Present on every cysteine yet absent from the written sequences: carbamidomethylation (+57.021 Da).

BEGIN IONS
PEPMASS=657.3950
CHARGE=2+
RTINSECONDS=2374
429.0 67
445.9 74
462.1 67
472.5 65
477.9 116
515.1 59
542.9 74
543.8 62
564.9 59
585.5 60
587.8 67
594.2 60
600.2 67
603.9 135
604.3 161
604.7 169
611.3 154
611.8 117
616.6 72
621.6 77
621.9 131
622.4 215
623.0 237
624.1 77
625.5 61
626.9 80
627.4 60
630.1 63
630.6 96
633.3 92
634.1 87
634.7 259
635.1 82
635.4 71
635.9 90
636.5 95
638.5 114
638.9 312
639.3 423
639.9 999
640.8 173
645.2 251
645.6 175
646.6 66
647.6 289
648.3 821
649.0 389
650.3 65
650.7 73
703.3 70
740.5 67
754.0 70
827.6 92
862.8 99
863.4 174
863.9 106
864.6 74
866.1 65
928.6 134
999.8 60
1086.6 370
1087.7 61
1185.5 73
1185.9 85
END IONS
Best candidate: KVSATSEPLLLR
Assignment confidence: confident, 99%
Chemical formula: C58H104N16O18; Mass error: +3.0 ppm; Intensity explained: 20%; Backbone bonds with an ion: 6 of 11; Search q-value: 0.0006; Order not fixed by the main ion series: S3-A4, P8-R12
Interpreted peaks:
* 611.3 = y5
* 740.5 = y6
* 827.6 = y7
* 928.6 = y8
* 1086.6 = y10
* 1185.9 = y11
* 703.3 = b7
* 648.3 = prec-18(2+)
* 1087.7 = y10+i

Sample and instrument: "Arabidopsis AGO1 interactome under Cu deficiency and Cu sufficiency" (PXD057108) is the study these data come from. Species of origin: Arabidopsis thaliana. Recorded for this sample: strain: Col-0; material: seedlings; time: 12 days growth; extract: Strep-Tactin affinity purification of TST-AGO1 complexes. The peptides result from digestion with trypsin. The spectra come from Orbitrap Fusion, and fragmentation was by CID. The fragment scans are low resolution (about ±0.5 m/z).